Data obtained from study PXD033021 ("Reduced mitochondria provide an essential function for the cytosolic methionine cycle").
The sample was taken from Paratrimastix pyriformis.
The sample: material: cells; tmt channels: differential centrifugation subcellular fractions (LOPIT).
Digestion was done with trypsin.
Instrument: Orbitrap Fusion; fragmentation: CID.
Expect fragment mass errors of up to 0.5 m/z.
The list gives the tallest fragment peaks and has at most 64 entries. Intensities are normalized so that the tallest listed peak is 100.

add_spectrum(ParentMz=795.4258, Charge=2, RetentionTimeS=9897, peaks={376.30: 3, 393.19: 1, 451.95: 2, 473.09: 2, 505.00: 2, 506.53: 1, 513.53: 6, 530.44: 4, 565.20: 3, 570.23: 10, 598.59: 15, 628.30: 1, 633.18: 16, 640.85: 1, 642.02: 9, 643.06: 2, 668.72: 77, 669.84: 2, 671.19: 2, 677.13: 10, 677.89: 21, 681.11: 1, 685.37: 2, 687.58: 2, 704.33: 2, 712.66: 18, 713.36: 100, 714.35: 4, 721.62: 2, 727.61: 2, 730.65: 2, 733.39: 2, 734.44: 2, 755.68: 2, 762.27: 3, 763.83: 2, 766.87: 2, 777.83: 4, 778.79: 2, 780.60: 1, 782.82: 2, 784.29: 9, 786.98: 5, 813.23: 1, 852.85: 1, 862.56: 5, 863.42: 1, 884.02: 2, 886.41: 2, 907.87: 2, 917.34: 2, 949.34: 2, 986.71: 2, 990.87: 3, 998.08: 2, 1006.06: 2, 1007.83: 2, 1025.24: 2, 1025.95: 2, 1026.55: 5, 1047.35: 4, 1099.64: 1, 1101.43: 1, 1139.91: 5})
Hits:
- (tmt)-YQVIEYLGSAAF [likely, 75%]
Neutral mass: 1588.837 Da
Peak annotations:
- 565.20: y6
- 862.56: b5
- 863.42: b5 M+1